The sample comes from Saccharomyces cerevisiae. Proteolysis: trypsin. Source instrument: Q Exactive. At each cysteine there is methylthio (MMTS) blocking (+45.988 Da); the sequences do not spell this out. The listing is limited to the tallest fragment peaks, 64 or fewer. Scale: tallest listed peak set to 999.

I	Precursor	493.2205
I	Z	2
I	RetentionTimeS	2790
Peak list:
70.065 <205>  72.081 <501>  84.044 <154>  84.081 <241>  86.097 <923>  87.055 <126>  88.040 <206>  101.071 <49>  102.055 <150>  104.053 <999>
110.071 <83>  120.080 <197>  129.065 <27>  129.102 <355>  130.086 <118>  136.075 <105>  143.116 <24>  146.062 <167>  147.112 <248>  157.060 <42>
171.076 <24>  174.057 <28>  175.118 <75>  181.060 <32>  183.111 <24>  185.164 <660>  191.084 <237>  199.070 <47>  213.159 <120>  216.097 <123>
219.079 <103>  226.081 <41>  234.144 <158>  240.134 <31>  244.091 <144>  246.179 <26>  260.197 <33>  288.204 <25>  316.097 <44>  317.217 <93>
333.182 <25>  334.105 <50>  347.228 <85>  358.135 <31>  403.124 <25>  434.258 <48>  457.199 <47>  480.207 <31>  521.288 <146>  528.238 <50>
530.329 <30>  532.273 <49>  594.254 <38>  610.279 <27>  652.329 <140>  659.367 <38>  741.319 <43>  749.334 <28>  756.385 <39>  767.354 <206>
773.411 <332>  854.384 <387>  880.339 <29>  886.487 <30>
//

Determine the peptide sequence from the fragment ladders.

The precursor at m/z 493.2205, charge 2+, has a neutral mass of 984.426 Da.

In the y series, reading runs from the C-terminus and begins at water plus a proton (19.018):
y1 147.112: +128.094 = K
y2 260.197: +113.085 = L/I
y3 347.228: +87.031 = S
y4 434.258: +87.030 = S
y5 521.288: +87.030 = S
y6 652.329: +131.041 = M
y7 767.354: +115.025 = D
y8 854.384: +87.030 = S
Gap between the last y ion and the whole peptide (MH+): 131.05 = M

From the N-terminus, the b series, with one proton (1.007) as its origin:
b2 219.079: +218.072 = maybe A + M(+15.99), or M + S; order not shown
b3 334.105: +115.026 = D

MSDMSSSLK is the matched peptide, and its calculated mass is 984.426 Da. Note that the steps do not separate L from I.

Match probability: 0.99
Identified fragments: 84.081 [imm. K-NH3], 86.097 [imm. L/I], 88.040 [imm. D], 104.053 [imm. M], 129.102 [y1-H2O], 130.086 [y1-NH3], 147.112 [y1], 191.084 [a2], 219.079 [b2], 260.197 [y2], 316.097 [b3-H2O], 334.105 [b3], 347.228 [y3], 434.258 [y4], 521.288 [y5], 652.329 [y6], 767.354 [y7], 854.384 [y8]